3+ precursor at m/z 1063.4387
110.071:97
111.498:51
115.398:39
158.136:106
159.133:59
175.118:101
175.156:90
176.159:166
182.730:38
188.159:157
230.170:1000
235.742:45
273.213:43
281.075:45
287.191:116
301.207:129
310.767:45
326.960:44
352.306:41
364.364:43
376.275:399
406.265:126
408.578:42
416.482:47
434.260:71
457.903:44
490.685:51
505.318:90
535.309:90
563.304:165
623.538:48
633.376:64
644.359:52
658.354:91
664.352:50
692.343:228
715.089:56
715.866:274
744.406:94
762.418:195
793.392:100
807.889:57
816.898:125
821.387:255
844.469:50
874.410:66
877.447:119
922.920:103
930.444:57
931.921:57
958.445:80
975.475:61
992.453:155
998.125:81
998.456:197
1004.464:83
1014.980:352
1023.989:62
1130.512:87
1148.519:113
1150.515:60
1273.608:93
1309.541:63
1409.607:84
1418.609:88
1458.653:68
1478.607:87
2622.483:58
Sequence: (+229.16)-GFEEEHK(+229.16)DSDDDS(+79.97)S(+79.97)DDEQEK(+229.16) (confidence 75%); else (+229.16)-GFEEEHK(+229.16)DS(+79.97)DDDS(+79.97)SDDEQEK(+229.16) (confidence 10%); else (+229.16)-GFEEEHK(+229.16)DS(+79.97)DDDSS(+79.97)DDEQEK(+229.16) (confidence 10%)
Source protein: Splicing factor 3B subunit 2 (SF3B2, Q13435); Residues: 423-442; Precursor neutral mass: 3187.294 Da
Peak labels (first sequence): 110.071 -> immonium H, 230.170 -> whole tag, 287.191 -> b_1, 376.275 -> y_1, 406.265 -> a_2, 434.260 -> b_2, 505.318 -> y_2, 535.309 -> a_3, 563.304 -> b_3, 633.376 -> y_3, 658.354 -> b_7^2+, 664.352 -> a_4, 692.343 -> b_4, 715.866 -> b_8^2+, 744.406 -> y_4-H2O, 762.418 -> y_4, 793.392 -> a_5, 807.889 -> b_10-H2O^2+, 816.898 -> b_10^2+, 821.387 -> b_5, 874.410 -> b_11^2+, 877.447 -> y_5, 922.920 -> b_12-H2O^2+, 930.444 -> a_6, 931.921 -> b_12^2+, 958.445 -> b_6

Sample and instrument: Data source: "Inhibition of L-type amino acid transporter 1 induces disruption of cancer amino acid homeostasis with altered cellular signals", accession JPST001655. The material is from Homo sapiens. Sample conditions: material: biliary tract cancer cells; strain: KKU-100; time: 30 min; extract: Fe(III)-IMAC phosphopeptide enrichment. Enzyme: trypsin. The mass spectrometer used for acquisition was Q Exactive.